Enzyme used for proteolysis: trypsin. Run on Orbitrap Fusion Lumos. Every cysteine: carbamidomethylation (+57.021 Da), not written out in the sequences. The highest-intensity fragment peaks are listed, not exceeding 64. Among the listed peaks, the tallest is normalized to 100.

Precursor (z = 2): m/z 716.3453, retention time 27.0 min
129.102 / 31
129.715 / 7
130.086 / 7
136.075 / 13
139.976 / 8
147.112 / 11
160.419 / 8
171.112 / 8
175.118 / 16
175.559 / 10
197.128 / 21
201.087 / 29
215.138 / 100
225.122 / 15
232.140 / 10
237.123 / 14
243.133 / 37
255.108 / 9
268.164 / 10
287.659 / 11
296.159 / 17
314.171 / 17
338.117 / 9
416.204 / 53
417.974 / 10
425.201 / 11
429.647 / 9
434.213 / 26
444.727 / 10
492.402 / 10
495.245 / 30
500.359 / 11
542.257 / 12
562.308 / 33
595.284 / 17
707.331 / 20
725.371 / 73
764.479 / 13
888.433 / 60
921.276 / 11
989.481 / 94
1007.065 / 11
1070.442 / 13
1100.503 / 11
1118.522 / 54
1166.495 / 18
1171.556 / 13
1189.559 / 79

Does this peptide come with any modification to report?
Yes, it carries oxidation on W9.

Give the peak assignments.
175.118 (y1), 232.140 (y2), 434.213 (y3), 562.308 (y4), 725.371 (y5), 888.433 (y6), 989.481 (y7), 495.245 (y7++), 1118.522 (y8), 1189.559 (y9), 595.284 (y9++), 243.133 (b2), 314.171 (b3), 416.204 (y3-H2O), 1100.503 (y8-H2O), 1171.556 (y9-H2O), 225.122 (b2-H2O), 296.159 (b3-H2O), 425.201 (b4-H2O), 215.138 (a2), 201.087 (int. AE), 136.075 (Imm-Y)

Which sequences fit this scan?
ELAETYYKW[+15.9949]GR, 0.90

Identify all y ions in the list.
y1, y2, y3, y4, y5, y6, y7, y8 and y9.

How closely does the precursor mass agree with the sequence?
Against the calculated m/z of 716.3488, the error is -4.9 ppm.